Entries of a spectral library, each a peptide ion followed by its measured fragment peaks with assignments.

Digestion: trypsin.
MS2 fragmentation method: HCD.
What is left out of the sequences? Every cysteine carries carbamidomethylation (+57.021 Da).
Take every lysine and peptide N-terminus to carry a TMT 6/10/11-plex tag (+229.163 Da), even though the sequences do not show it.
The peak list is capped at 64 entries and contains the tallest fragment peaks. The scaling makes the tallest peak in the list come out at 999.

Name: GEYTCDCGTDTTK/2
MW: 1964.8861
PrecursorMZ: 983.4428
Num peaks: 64
133.042 53 Imm-C(cam)
158.135 44
173.148 63
175.155 42
186.151 77
188.158 87
226.954 48
229.166 38
230.159 56
230.169 999 tag ion
287.190 182 b1
308.814 38
376.273 584 y1
388.237 275 a2
416.231 606 b2
477.320 261 y2
551.299 224 a3
578.367 762 y3
579.293 369 b3
636.314 68
652.346 166 a4
662.329 48 b4-H2O
680.340 310 b4
693.394 148 y4
794.439 72 y5
812.374 169 a5
822.355 38 b5-H2O
833.445 49 y6-H2O
840.371 116 b5
851.461 236 y6
857.388 37
901.457 43
919.468 247
952.426 59
955.395 858 b6
961.432 189
974.438 193 precursor-H2O 2+
993.477 48 y7-H2O
994.467 40 y7-NH3
1011.490 448 y7
1087.429 144 a7
1115.422 141 b7
1126.518 190 y8
1172.449 99 b8
1245.495 84 a9
1273.490 64 b9
1286.547 184 y9
1370.516 45 b10-H2O
1387.596 161 y10
1388.517 492 b10
1489.563 69 b11
1532.637 40 y11-H2O
1546.579 43
1550.651 85 y11
1572.610 64 b12-H2O
1590.617 79 b12
1608.637 86
1736.727 102
1764.732 68
1790.742 110
1793.753 52
1807.757 93
1808.756 360
1810.762 261
Conf.: very high

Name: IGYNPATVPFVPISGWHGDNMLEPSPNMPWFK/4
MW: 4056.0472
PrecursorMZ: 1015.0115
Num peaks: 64
110.070 113 Imm-H
125.070 64
157.096 37 internal-PS-CO
159.091 48 Imm-W
167.080 59 internal-PS-H2O
183.148 42
184.107 68 internal-NP-CO
185.091 42 internal-PS
212.102 363 internal-NP
217.132 191 internal-PF-CO
230.169 192 tag ion
245.127 255 internal-PF
252.133 279
256.143 65 internal-PW-CO
284.138 78 internal-PW
315.257 38 a1
339.193 37
343.141 102 internal-PNM
343.252 70 b1
344.195 77 internal-VPF
376.273 272 y1
387.719 56
396.185 59 internal-PSPN
400.273 76 b2
403.739 91 y4 2+
456.242 107
464.755 109
473.760 44
513.279 42
514.288 44
523.340 426 y2
527.226 45 internal-PSPNM
535.341 53 a3
563.335 170 b3
574.806 40 y7 2+
649.383 75 a4
650.337 38
677.377 999 b4
678.331 73 internal-PISGWH
709.419 227 y3
797.319 62
806.470 999 y4
817.471 43 a6
845.466 158 b6
850.378 46
902.482 56
918.518 57 a7
928.502 349 b7-H2O
937.510 107 y5
946.513 306 b7
964.421 54
1017.585 58 a8
1027.570 155 b8-H2O
1045.580 321 b8
1051.552 36 y6
1095.460 66
1148.604 136 y7
1208.544 63
1289.702 46 b10
1332.688 124 y9
1337.584 117
1388.767 67 b11
1680.771 37
1681.773 45
Conf.: very high

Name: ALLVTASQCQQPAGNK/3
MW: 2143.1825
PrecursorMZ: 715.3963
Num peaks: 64
110.070 122
133.042 271 Imm-C(cam)
141.101 158 internal-PA-CO
146.091 86
155.080 79 internal-TA-H2O
169.096 109 internal-PA
173.091 69 internal-TA
175.118 69
178.063 175
181.060 68
198.086 84 internal-SQ-H2O
216.097 160 internal-SQ
230.169 986 tag ion
239.112 78
242.112 102
248.179 169
257.123 67 internal-QQ
272.068 150
289.095 313 internal-QC
301.206 220 b1
355.242 219
358.216 145 y5 2+
364.248 98
376.273 384 y1
386.294 68 a2
390.761 142
393.232 83
400.126 86
414.289 466 b2
417.152 77 internal-QCQ
487.304 86
490.316 160 y2
492.298 85
499.378 76 a3
517.315 67
527.372 990 b3
547.336 591 y3
588.350 101
591.366 72
592.369 76
598.445 72 a4
618.373 476 y4
626.440 999 b4
678.399 68
679.403 77
683.458 95
697.415 75
698.396 85 y5-NH3
709.476 329 b5-H2O
720.408 137
727.486 634 b5
780.512 229 b6-H2O
791.445 96
792.447 150
798.523 365 b6
826.456 171 y6-NH3
844.535 82
867.544 165 b7-H2O
885.555 258 b7
892.491 68
893.495 84
902.580 111
995.603 113 b8-H2O
1013.610 107 b8
Conf.: very high